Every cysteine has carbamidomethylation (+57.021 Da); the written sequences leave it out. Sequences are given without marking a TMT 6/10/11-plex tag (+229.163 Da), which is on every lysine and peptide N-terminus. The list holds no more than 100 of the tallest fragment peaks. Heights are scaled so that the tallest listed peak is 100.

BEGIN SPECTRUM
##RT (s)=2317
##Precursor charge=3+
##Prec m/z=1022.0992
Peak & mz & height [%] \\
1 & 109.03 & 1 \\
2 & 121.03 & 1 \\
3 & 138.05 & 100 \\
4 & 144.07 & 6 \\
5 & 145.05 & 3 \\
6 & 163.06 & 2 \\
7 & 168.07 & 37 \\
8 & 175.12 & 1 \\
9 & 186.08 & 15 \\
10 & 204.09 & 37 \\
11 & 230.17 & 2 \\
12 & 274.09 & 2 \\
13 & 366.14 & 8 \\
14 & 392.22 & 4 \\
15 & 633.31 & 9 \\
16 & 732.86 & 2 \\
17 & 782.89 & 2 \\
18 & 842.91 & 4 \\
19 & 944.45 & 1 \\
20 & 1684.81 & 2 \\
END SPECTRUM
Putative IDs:
1. N[+1581.5551]FTAADWGQSR selected as M+1 - 0.90
Explained intensity: 93%
Source protein: Collagen alpha-1(VI) chain (COL6A1, P12109)
Protein positions: 212-222
Protein's organism: Homo sapiens
Neutral mass: 3063.276 Da (M+1 peak)
Residues whose order the peaks leave open: N1-D6, W7-S10
Annotated peaks: 138.05 [HexNAc fragment]; 204.09 [HexNAc]; 168.07 [HexNAc-2H2O]; 186.08 [HexNAc-H2O]; 633.31 [y5]; 366.14 [HexHexNAc]; 144.07 [HexNAc fragment]; 842.91 [Y1^2]; 230.17 [intact tag]; 1684.81 [Y1]; 175.12 [y1]; 944.45 [Y2^2]

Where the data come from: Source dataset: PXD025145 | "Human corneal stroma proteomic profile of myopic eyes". Source organism: Homo sapiens. Sample conditions: run type: fraction series; material: corneal stroma tissue (surgical lenticule); clinical group: myopia; tmt channels: low myopia (3 pools) and high myopia (3 pools); fraction: fraction 8. For digestion, trypsin was used. Fragmentation: HCD; instrument: Q Exactive.